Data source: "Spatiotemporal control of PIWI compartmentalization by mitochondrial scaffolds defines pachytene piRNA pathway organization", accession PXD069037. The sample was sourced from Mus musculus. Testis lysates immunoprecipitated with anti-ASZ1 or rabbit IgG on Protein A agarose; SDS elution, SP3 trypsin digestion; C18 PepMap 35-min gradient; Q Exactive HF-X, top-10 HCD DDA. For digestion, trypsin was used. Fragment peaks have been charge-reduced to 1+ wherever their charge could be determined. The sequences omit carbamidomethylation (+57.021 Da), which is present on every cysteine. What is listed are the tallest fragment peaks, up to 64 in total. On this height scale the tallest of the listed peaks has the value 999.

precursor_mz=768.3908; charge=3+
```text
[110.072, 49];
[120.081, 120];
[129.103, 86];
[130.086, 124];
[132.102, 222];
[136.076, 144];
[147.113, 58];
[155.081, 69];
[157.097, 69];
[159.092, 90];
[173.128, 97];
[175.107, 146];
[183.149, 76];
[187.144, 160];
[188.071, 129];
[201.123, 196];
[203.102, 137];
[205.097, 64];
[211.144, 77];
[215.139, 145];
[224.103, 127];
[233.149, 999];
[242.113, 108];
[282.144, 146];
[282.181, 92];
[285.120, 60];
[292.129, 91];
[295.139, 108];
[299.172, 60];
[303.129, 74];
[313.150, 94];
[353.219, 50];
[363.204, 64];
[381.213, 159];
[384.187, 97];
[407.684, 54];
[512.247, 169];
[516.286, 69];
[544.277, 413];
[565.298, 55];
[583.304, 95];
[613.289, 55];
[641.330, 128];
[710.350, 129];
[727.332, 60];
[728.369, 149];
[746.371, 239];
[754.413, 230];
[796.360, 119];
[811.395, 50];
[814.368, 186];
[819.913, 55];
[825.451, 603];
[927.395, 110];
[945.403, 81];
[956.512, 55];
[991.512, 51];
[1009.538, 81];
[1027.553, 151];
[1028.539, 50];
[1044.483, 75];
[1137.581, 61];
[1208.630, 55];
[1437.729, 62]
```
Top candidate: TTPPSVYPLAPGSAAQTNSMVTL
P(correct): 0.90
Modified residues: none; Molecular formula: C101H163N25O34S; Explained intensity: 50%; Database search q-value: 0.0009; Cleavage: one end was not made by the enzyme; Order not shown by the fragments: P3-V6, P8-L9, P11-V21
Peak identities: y2 233.149, internal PPSVY 544.277, b7 746.371, y1 132.102, internal PGSAAQ 512.247, internal PPSV 381.213, b10 1027.553, a2 175.107, b3-H2O 282.144, y2-H2O 215.139, imm(Y) 136.076, b2 203.102, internal PPSVYP 641.330, internal PGS-H2O 224.103, internal PGS 242.113, internal PGSAA 384.187, b6 583.304, internal APGS 313.150, internal PLA 282.181, b10-H2O 1009.538, internal TNS 303.129, internal TNS-H2O 285.120, b6-H2O 565.298, b9 956.512